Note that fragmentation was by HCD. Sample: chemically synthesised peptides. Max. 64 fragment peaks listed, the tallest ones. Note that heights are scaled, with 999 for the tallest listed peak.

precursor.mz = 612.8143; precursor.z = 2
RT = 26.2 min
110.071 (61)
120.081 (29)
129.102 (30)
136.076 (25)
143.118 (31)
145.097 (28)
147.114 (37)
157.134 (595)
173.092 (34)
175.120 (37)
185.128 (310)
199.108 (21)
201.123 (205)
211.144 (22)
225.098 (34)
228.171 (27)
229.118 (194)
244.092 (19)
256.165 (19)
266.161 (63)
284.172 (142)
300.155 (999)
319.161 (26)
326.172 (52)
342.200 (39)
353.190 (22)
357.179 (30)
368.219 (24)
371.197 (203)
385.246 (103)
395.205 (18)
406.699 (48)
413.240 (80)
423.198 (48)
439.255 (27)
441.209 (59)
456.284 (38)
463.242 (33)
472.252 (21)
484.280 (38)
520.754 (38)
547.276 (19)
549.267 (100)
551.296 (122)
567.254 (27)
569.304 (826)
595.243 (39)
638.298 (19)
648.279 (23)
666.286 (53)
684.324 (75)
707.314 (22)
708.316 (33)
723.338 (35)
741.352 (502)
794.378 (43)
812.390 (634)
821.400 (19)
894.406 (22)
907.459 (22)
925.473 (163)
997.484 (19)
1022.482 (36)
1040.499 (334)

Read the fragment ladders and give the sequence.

The precursor ion (m/z 612.8143, charge 2+) has a neutral mass of 1223.614 Da.

y series, read from the C-terminus, beginning at water plus a proton (19.018):
y1 147.114: +128.096 = K
y2 284.172: +137.058 = H
y4 472.252: +188.080 = perhaps G + M, or S + T (order unknown)
y5 569.304: +97.052 = P
y6 684.324: +115.020 = D
y7 741.352: +57.028 = G
y8 812.390: +71.038 = A
y9 925.473: +113.083 = L/I
y10 1040.499: +115.026 = D
Last y ion to MH+: 184.12 = perhaps A + L/I (order unknown)

The b ions, taken from the N-terminus, build up from a proton (1.007):
b2 185.128: +184.121 = perhaps A + L/I (order unknown)
b3 300.155: +115.027 = D
b4 413.240: +113.085 = L/I
b5 484.280: +71.040 = A

From these steps alone: [184.121 Da]DLAGDP[188.080 Da]HK. L is written for L/I.

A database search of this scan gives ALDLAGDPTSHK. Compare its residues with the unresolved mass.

AL accounts for the 184.121 gap (calc. 184.121).
TS accounts for the 188.080 gap (calc. 188.080).
The peptide's calculated mass is 1223.615 Da.

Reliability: 99%
Interpreted peaks: 147.114 [y1+] | 284.172 [y2+] | 472.252 [y4+] | 569.304 [y5+] | 684.324 [y6+] | 741.352 [y7+] | 812.390 [y8+] | 406.699 [y8++] | 925.473 [y9+] | 463.242 [y9++] | 1040.499 [y10+] | 520.754 [y10++] | 185.128 [b2+] | 300.155 [b3+] | 413.240 [b4+] | 484.280 [b5+] | 129.102 [y1-H2O+] | 266.161 [y2-H2O+] | 353.190 [y3-H2O+] | 551.296 [y5-H2O+] | 723.338 [y7-H2O+] | 794.378 [y8-H2O+] | 907.459 [y9-H2O+] | 1022.482 [y10-H2O+] | 157.134 [a2+] | 385.246 [a4+] | 456.284 [a5+] | 199.108 [int(PT)] | 201.123 [int(LD-CO)] | 225.098 [int(SH)] | 229.118 [int(LD)] | 244.092 [int(AGD)] | 342.200 [int(LDL)] | 357.179 [int(DLAG)] | 423.198 [int(PTSH)] | 110.071 [immonium H]